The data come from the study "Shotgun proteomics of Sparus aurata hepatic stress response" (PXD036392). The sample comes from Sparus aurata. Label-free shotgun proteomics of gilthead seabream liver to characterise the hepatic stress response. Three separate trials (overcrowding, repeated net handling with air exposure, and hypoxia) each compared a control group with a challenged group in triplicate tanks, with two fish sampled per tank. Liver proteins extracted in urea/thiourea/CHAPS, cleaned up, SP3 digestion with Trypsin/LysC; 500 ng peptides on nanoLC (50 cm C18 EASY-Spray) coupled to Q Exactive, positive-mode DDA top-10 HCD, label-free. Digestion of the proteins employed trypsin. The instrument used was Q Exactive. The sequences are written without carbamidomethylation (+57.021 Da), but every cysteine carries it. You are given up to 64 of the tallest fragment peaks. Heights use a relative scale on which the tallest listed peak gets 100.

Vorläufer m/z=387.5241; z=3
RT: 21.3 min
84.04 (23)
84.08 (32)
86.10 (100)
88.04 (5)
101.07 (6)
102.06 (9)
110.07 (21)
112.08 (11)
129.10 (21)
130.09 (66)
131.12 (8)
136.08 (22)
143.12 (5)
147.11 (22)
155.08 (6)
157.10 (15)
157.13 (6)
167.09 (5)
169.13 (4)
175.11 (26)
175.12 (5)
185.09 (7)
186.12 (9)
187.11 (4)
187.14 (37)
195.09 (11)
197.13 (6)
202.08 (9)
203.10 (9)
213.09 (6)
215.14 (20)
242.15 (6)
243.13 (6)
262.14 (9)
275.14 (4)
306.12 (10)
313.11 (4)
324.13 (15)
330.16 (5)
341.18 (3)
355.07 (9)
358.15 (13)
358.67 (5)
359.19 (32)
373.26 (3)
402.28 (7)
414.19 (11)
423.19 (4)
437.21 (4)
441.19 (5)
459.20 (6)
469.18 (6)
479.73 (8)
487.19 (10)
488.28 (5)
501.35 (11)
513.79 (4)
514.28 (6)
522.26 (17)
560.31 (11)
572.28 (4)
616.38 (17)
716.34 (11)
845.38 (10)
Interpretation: TTLEGHYPDK
Chance of being right: 99%
Modified residues: none | Share of listed intensity explained: 76% | Backbone bonds with an ion: 8 of 9 | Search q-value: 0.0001 | Protein: Chromosome 11 open reading frame 54 (C11orf54, A0A671U1P1) | Neutral mass: 1159.550 Da
Marked peaks: {"y1": 147.11, "y2": 262.14, "y3": 359.19, "y4": 522.26, "y5++": 330.16, "y6": 716.34, "y6++": 358.67, "y7": 845.38, "y7++": 423.19, "y8++": 479.73, "b2": 203.10, "y1-H2O": 129.10, "y1-NH3": 130.09, "y3-H2O": 341.18, "y7-H2O++": 414.19, "b2-H2O": 185.09, "a2": 175.11, "internal GH-CO": 167.09, "internal TL-CO": 187.14, "internal GH": 195.09, "internal TL-H2O": 197.13, "internal PD": 213.09, "internal TL": 215.14, "internal LE": 243.13, "internal EGH-H2O": 306.12, "internal EGH": 324.13, "internal GHY": 358.15, "internal LEGH": 437.21, "internal EGHY": 487.19, "E-H2O immonium": 84.04, "K-NH3 immonium": 84.08, "L/I immonium": 86.10, "D immonium": 88.04, "E immonium": 102.06, "H immonium": 110.07, "Y immonium": 136.08}